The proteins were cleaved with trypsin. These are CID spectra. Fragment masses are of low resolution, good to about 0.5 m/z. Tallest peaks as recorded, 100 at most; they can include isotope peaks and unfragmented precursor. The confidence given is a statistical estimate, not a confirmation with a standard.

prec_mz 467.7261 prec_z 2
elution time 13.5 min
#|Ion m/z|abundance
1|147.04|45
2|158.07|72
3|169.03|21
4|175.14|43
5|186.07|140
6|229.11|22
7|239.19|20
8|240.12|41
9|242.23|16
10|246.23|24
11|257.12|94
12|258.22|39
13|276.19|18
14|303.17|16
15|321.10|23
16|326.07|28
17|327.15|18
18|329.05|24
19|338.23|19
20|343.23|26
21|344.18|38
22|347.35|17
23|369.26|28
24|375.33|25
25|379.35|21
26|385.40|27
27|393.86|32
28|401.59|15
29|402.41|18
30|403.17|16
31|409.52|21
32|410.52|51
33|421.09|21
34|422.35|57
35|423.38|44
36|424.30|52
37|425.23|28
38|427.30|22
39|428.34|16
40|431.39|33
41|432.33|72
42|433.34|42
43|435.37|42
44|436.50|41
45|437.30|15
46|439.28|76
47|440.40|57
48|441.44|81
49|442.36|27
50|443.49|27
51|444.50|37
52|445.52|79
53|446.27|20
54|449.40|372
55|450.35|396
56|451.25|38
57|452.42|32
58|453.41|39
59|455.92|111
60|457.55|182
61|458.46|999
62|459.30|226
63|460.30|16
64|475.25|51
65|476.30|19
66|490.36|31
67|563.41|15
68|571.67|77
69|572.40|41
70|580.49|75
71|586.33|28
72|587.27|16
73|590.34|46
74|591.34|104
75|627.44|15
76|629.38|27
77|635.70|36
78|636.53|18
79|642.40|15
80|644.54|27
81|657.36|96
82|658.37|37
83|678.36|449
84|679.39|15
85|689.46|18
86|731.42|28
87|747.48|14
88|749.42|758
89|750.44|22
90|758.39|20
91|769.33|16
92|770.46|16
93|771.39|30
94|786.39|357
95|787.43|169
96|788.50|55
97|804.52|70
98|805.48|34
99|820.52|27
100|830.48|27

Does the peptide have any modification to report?
No reportable modification.

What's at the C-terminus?
Lysine, symbol K.

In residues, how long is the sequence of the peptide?
Peptide length = 9 residues.

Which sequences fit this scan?
NAASTDEVK
How sure: 0.99

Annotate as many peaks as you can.
p-H2O++ 458.46 | y7 749.42 | y6 678.36 | b2 186.07 | y5 591.34 | b3 257.12 | a2 158.07 | b3-NH3 240.12 | b4 344.18 | y4 490.36 | b8-NH3 771.39 | y7-H2O 731.42 | y8 820.52 | y2 246.23 | b5-H2O 427.30 | y7 isotope 750.44 | b2-NH3 169.03 | b3-H2O 239.19 | y6 isotope 679.39